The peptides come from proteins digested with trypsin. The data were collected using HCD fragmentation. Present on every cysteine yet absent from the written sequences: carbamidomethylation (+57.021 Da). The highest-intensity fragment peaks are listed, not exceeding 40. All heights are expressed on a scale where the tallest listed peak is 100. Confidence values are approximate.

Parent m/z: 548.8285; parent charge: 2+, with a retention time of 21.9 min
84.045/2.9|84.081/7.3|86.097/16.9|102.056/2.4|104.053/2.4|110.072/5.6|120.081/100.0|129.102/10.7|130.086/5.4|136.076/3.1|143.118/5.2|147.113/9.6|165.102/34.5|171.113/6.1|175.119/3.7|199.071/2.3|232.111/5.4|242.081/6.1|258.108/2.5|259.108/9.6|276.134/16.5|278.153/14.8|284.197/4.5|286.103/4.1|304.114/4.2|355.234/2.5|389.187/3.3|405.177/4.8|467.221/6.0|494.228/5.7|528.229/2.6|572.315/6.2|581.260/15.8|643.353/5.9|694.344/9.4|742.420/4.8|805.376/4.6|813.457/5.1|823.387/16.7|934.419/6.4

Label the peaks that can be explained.
ion	m/z
imm. Q-NH3	84.05
imm. L/I	86.10
a2	143.12
b2	171.11
y1	175.12
b3	284.20
b4	355.23
y5	572.32
y6	643.35
y7	742.42
y8	813.46

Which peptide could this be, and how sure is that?
1) AVIAVAPQTAR | confident
Likely co-fragmented peptide: FQEISSEMK, 2+, precursor 549.76. Ions: y1 147.11, b2 276.13, y2 278.15, b3 405.18, y4 494.23, y5 581.26, y6 694.34, y7 823.39